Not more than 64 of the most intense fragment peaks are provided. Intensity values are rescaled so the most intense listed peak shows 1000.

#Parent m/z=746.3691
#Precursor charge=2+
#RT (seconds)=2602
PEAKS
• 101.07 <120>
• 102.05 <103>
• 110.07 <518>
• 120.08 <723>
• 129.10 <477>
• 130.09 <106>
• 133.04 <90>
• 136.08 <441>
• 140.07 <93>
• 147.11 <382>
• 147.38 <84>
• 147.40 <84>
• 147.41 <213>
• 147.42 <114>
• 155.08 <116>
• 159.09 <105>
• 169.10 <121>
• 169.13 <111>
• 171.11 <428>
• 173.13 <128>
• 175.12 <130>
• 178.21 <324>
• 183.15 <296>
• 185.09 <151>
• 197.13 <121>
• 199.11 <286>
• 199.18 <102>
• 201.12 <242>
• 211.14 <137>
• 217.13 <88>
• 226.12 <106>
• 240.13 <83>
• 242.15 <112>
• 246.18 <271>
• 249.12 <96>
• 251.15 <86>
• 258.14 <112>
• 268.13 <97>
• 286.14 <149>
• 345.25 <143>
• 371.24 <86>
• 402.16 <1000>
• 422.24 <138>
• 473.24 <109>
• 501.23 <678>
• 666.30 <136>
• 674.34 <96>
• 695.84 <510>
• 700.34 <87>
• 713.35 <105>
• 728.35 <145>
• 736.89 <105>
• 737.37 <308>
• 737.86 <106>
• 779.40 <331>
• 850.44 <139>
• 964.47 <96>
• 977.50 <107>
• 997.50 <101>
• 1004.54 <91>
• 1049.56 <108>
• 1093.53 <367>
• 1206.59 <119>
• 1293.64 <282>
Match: TPSIENALEDFQK
Probability: 99%
Other contenders: -
Chemical formula: C65H102N16O24
Monoisotopic mass: 1490.7253 Da
Error: -1.1 ppm
Share of listed intensity explained: 43%
Cleavages seen: 10 of 12
Specificity: one end was not made by the enzyme
Ions assigned:
- imm. Q, 101.07
- imm. E, 102.05
- imm. F, 120.08
- y1-H2O, 129.10
- y1-NH3, 130.09
- y1, 147.11
- a2, 171.11
- b2, 199.11
- a3, 258.14
- b3-H2O, 268.13
- b3, 286.14
- y3, 422.24
- y5, 666.30
- y12²⁺, 695.84
- b7, 713.35
- p-H2O²⁺, 737.37
- p-NH3²⁺, 737.86
- y6, 779.40
- y7, 850.44
- y8, 964.47
- y9, 1093.53
- y10, 1206.59
- y11, 1293.64

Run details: Experimental condition: run type: standard; material: synthetic tryptic peptide pool. Instrument: Orbitrap Fusion ETD, HCD. These are synthetic peptides, not a digest.